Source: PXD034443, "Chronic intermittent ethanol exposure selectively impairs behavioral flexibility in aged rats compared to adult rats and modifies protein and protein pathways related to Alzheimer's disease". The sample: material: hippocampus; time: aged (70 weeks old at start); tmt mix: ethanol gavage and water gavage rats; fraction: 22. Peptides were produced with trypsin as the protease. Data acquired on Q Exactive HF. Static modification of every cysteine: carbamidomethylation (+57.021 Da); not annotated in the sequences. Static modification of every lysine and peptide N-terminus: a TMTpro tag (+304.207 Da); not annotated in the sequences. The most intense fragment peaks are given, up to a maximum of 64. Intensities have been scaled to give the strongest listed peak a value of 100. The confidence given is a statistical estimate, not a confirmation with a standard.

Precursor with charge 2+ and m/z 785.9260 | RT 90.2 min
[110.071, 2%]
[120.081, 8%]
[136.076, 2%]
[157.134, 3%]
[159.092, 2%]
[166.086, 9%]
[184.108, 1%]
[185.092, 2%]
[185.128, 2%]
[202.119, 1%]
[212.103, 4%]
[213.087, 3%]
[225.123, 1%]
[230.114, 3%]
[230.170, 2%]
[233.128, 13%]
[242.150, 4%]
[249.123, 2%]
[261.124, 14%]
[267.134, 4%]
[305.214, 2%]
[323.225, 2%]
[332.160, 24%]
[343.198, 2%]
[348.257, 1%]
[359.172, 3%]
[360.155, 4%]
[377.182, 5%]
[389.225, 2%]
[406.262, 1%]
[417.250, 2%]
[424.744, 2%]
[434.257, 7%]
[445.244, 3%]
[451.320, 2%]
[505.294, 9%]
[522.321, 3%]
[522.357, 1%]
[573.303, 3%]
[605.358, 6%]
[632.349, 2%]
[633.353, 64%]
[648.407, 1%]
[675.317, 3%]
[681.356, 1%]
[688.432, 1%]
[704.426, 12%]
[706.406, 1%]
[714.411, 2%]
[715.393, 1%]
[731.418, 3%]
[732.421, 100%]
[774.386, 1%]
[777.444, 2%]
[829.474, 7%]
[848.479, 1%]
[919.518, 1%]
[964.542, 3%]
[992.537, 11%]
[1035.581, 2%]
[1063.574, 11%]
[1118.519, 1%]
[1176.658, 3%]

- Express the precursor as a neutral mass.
  Computed: 1569.837 Da. Method: (m/z − 1.00728) × 2.

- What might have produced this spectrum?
  EAQVPYALQTF, probability 99%

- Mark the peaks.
  120.081 is imm. F; 136.076 is imm. Y; 157.134 is internal AL-CO; 166.086 is y1; 185.128 is internal AL; 202.119 is internal QT-CO; 212.103 is internal QT-H2O; 230.114 is internal QT; 233.128 is internal PY-CO; 242.150 is internal LQ; 249.123 is y2-H2O; 261.124 is internal PY; 267.134 is y2; 305.214 is tag ion; 332.160 is internal PYA; 343.198 is internal LQT; 377.182 is y3-H2O; 406.262 is a1; 434.257 is b1; 445.244 is internal PYAL; 505.294 is b2; 573.303 is internal PYALQ; 605.358 is a3; 633.353 is b3; 704.426 is a4; 714.411 is b4-H2O; 715.393 is b4-NH3; 732.421 is b4; 829.474 is b5; 964.542 is a6; 992.537 is b6; 1035.581 is a7; 1063.574 is b7; 1176.658 is b8

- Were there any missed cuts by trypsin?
  Missed sites: 0.